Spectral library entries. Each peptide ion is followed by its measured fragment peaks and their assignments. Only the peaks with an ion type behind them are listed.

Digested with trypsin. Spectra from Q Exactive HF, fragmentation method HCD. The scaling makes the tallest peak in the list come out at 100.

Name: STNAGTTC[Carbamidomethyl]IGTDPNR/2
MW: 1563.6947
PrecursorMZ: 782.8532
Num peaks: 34
129.065 4 AG internal
158.092 8 y1-NH3
161.091 6 a2
171.076 11 b2-H2O
175.119 11 y1
186.086 9 NA internal
188.102 2 TN-CO internal
189.087 13 b2
212.101 3 PN internal
216.096 3 TN internal
230.113 4 AGT internal
285.118 9 b3-H2O
303.130 16 b3
344.155 4 TNAG internal
346.172 3 a4
356.153 3 b4-H2O
357.143 2 b4-NH3
369.185 3 y3-NH3
374.167 10 b4
386.214 100 y3
413.177 2 b5-H2O
501.236 7 y4
602.285 7 y5
622.789 3 y12-H2O^2
659.309 52 y6
772.392 23 y7
773.843 3 precursor-H2O^2
932.422 33 y8
1033.472 35 y9
1134.517 20 y10
1173.525 9 y11-H2O
1191.545 50 y11
1262.576 22 y12
1376.610 7 y13
P(correct): 99%

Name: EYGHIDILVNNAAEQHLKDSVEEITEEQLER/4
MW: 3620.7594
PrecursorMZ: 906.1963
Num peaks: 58
136.076 20 immonium Y
143.081 8 AA internal
158.093 5 y1-NH3
175.119 17 y1
186.088 7 NA internal
197.128 5 IT-H2O internal
201.122 5 ID-CO internal
213.086 5 TE-H2O internal
214.118 6 VN internal
215.139 7 IT internal
229.092 7 NN internal
229.119 5 ID internal
231.097 7 TE internal
258.108 8 EQ internal
259.091 6 EE internal
304.162 8 y2
417.245 8 y3
459.197 6 a4
469.183 6 b4-H2O
487.191 13 b4
545.305 14 y4
600.277 10 b5
634.816 6 b11^2
661.333 6 b12-H2O^2
661.827 5 b12-NH3^2
670.334 10 b12^2
674.347 33 y5
697.293 8 b6-H2O
715.302 10 b6
803.390 41 y6
810.381 11 b7-H2O
828.389 25 b7
869.098 6 b23^3
886.429 7 y7-H2O
904.437 100 y7
909.453 5 y15^2
923.461 12 b8-H2O
941.472 29 b8
977.991 5 y16^2
978.491 8 y16^2 M+1
1017.520 26 y8
1022.528 7 b9-H2O
1040.537 20 b9
1106.546 7 y18^2
1128.555 5 y9-H2O
1133.539 5 y19-NH3^2
1137.561 6 b10-NH3
1142.062 10 y19^2
1146.562 21 y9
1154.585 7 b10
1165.575 5 b21-NH3^2
1177.574 8 y20^2
1229.604 5 b22-H2O^2
1234.598 6 y21^2
1275.607 18 y10
1291.628 11 y22^2
1294.622 7 b23-NH3^2
1576.722 5 y13
P(correct): 99%